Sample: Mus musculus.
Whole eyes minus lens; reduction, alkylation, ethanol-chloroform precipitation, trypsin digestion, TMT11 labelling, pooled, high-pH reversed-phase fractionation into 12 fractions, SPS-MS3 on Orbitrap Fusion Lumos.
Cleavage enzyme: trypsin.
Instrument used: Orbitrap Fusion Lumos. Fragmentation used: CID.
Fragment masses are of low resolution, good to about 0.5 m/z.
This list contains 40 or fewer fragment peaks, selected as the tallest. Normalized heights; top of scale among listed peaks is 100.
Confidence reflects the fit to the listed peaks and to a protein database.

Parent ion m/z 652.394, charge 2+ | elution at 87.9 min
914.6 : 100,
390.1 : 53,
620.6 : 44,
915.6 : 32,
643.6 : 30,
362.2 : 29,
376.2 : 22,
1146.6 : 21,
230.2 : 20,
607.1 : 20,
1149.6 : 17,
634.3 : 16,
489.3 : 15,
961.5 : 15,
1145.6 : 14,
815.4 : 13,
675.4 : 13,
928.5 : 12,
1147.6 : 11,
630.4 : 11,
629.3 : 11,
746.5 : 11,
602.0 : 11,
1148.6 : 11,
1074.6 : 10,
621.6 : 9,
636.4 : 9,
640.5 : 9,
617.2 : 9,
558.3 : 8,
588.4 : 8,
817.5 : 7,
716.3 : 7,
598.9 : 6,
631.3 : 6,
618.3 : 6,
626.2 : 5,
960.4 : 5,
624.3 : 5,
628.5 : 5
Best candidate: [TMT6plex]-C[Carbamidomethyl]PAASVLK[TMT6plex] (almost certain)
Modifications: a TMT 6/10/11-plex tag on the N-terminus, carbamidomethylation on C1 and a TMT 6/10/11-plex tag on K8
Intensity explained: 56%
Taxon: Mus musculus
Observed mass: 1302.773 Da
Stretches of unproven order: none
Marked peaks:
* 362.2 = a1+
* 376.2 = y1+
* 390.1 = b1+
* 489.3 = y2+
* 558.3 = b3+
* 588.4 = y3+
* 629.3 = b4+
* 643.6 = prec-H2O++
* 675.4 = y4+
* 716.3 = b5+
* 746.5 = y5+
* 815.4 = b6+
* 817.5 = y6+
* 914.6 = y7+
* 915.6 = y7+ isotope
* 928.5 = b7+